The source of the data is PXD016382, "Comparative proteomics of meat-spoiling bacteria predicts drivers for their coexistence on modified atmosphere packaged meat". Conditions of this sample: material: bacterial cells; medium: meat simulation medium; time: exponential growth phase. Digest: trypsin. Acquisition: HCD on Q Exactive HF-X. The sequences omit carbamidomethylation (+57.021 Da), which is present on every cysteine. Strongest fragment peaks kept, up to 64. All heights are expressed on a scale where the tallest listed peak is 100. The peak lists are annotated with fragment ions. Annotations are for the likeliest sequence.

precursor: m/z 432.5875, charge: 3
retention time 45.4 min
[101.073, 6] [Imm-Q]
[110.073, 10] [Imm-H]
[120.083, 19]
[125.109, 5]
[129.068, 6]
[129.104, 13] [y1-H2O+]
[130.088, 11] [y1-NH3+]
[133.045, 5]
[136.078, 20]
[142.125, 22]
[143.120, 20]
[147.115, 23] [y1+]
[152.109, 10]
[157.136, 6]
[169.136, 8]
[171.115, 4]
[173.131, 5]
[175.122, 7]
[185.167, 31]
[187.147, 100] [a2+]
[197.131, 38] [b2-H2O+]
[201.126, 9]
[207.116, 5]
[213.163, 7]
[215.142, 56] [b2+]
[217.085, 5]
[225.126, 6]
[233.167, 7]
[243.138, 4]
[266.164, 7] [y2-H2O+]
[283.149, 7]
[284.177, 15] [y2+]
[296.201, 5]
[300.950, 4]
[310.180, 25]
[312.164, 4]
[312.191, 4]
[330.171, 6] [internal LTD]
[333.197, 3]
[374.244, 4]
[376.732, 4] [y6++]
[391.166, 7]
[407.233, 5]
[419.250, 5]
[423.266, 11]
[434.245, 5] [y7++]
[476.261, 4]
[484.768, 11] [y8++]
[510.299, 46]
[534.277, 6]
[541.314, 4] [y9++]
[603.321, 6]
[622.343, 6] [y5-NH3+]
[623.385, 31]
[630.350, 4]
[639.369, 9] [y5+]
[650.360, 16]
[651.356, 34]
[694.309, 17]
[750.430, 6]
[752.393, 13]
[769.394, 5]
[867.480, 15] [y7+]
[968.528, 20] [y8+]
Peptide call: LTLTDLQNIHK, probability 99%
Modified residues: none | Monoisotopic mass: 1294.7245 Da | Precursor error: +12.5 ppm | Matched intensity: 43% | Bonds covered: 7 of 10 | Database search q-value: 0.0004 | Precursor neutral mass: 1294.741 Da